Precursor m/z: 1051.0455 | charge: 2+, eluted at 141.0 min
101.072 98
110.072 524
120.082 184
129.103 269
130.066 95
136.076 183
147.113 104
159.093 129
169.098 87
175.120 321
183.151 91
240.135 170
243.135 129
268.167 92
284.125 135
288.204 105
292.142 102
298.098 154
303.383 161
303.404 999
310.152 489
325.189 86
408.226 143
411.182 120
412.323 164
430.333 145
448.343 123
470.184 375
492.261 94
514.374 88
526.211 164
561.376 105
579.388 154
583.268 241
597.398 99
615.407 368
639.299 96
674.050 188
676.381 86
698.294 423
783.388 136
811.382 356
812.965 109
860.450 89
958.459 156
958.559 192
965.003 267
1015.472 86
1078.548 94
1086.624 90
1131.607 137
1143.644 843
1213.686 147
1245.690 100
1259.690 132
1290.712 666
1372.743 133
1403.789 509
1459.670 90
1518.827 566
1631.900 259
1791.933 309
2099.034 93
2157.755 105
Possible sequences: {"TAHC[+57.0215]IDLFGQSVEELLLR": "99%"}
PTMs: carbamidomethylation on C4
Elemental formula: C92H149N25O29S
Theoretical neutral mass: 2100.0674 Da
Explained intensity: 59%
Bond coverage: 12 of 17
Residues the ladder does not order: T1-A2, S11-E14
Peak assignments: 101.072 imm(Q), 110.072 imm(H), 120.082 imm(F), 175.120 y(1), 243.135 int. EL, 288.204 y(2), 292.142 b(3)-H2O, 298.098 int. HC[+57.0215], 310.152 b(3), 411.182 int. HC[+57.0215]I, 470.184 b(4), 514.374 y(4), 526.211 int. HC[+57.0215]ID, 583.268 b(5), 698.294 b(6), 783.388 a(7), 811.382 b(7), 958.459 b(8), 958.559 y(8), 965.003 y(16)^2, 1015.472 b(9), 1086.624 y(9), 1143.644 y(10), 1290.712 y(11), 1403.789 y(12), 1518.827 y(13), 1631.900 y(14), 1791.933 y(15)

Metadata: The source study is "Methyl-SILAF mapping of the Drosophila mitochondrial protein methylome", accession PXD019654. Biological source: Drosophila melanogaster. Cleaved with trypsin. Method used for fragmentation: HCD.